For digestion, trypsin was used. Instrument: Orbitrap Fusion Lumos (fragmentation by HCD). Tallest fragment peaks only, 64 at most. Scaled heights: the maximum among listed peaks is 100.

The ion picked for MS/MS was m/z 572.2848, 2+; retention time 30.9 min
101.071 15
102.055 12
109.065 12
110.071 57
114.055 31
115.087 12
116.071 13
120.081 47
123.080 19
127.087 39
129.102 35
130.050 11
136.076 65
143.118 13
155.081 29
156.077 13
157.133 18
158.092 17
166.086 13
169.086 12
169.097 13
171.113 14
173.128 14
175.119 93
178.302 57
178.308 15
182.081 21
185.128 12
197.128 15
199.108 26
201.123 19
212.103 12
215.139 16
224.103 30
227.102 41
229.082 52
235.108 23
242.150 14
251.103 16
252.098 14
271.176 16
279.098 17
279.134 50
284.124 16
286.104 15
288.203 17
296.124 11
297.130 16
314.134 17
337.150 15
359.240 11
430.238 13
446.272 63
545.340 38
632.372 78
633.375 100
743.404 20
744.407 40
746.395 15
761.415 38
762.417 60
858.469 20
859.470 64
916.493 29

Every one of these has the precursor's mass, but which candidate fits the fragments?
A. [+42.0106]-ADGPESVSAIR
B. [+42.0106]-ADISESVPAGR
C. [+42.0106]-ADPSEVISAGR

A fits best. Count the b and y ions that match: 11 for A, 3 for B and 3 for C.

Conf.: confident
Fragment matches:
m/z 175.119: y1 +R
m/z 288.203: y2 +I
m/z 359.240: y3 +A
m/z 446.272: y4 +S
m/z 545.340: y5 +V
m/z 632.372: y6 +S
m/z 761.415: y7 +E
m/z 858.469: y8 +P
m/z 114.055: b1 +[+42.0106]-A
m/z 229.082: b2 +D
m/z 286.104: b3 +G
m/z 158.092: y1-NH3
m/z 271.176: y2-NH3
m/z 743.404: y7-H2O
m/z 284.124: internal-GPE
m/z 296.124: internal-PES-H2O
m/z 314.134: internal-PES
m/z 102.055: immonium E